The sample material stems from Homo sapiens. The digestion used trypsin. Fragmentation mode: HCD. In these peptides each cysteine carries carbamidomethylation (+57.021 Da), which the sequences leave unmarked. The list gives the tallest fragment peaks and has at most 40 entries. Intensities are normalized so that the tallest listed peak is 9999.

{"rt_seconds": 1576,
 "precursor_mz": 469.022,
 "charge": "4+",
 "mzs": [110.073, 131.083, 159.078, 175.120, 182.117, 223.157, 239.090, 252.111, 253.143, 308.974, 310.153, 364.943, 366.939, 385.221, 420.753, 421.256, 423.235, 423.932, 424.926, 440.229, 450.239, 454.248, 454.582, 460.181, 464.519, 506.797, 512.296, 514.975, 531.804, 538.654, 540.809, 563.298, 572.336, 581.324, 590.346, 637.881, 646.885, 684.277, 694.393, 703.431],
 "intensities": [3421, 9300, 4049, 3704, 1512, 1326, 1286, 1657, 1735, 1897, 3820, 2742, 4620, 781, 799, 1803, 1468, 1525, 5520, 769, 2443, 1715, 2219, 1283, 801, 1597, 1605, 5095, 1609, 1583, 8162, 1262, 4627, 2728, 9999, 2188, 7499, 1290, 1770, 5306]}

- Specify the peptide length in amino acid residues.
  17 residues.

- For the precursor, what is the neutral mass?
  The m/z less the proton mass (1.00728), all multiplied by 4, is 1872.059 Da.

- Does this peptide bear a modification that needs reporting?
  No reportable modification.

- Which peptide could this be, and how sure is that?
  SATAHIIVGSSKFRSRR 99%

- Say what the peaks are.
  {"y10(2+)": 590.346, "a2": 131.083, "y9(2+)": 540.809, "y11(2+)": 646.885, "y12(2+)": 703.431, "y13(3+)": 514.975, "y15(3+)": 572.336, "b2": 159.078, "TAH internal": 310.153, "y1": 175.120, "imm H": 110.073, "SSKF internal": 450.239, "y11-18(2+)": 637.881, "b7": 694.393, "y9-18(2+)": 531.804, "y8(2+)": 512.296, "y14(3+)": 538.654, "TAHI internal": 423.235, "b6-18": 563.298, "prec-18(4+)": 464.519}

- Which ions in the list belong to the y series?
  y1, y8, y9, y10, y11, y12, y13, y14 and y15.